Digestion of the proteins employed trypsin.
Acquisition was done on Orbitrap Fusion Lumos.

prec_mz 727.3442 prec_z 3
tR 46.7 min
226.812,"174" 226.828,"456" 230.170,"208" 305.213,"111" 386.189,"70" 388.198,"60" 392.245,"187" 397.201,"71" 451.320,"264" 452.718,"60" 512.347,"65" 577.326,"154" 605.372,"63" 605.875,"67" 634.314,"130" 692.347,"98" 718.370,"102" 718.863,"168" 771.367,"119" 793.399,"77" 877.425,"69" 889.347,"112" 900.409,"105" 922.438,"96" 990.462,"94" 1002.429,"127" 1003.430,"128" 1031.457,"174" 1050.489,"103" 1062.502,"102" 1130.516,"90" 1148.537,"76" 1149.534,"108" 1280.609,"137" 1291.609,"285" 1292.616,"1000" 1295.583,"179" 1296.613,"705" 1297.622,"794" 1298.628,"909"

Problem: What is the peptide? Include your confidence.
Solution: (tmtpro)-SGQDTEQVMEHAESATR, probability 0.99

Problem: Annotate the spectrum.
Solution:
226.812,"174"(?) 226.828,"456"(?) 230.170,"208"(?) 305.213,"111"(cleaved tag) 386.189,"70"(y7^2) 388.198,"60"(?) 392.245,"187"(b1) 397.201,"71"(?) 451.320,"264"(?) 452.718,"60"(?) 512.347,"65"(?) 577.326,"154"(b3) 605.372,"63"(?) 605.875,"67"(?) 634.314,"130"(y6) 692.347,"98"(b4) 718.370,"102"(?) 718.863,"168"(?) 771.367,"119"(y7) 793.399,"77"(b5) 877.425,"69"(?) 889.347,"112"(?) 900.409,"105"(y8) 922.438,"96"(b6) 990.462,"94"(?) 1002.429,"127"(?) 1003.430,"128"(?) 1031.457,"174"(y9) 1050.489,"103"(b7) 1062.502,"102"(?) 1130.516,"90"(y10) 1148.537,"76"(?) 1149.534,"108"(?) 1280.609,"137"(b9) 1291.609,"285"(?) 1292.616,"1000"(?) 1295.583,"179"(?) 1296.613,"705"(?) 1297.622,"794"(?) 1298.628,"909"(?)

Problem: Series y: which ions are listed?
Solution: y6, y7, y8, y9 and y10.

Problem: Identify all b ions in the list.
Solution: b1, b3, b4, b5, b6, b7 and b9.

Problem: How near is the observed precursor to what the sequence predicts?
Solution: Error in ppm: -1.3 (calculated m/z 727.3451).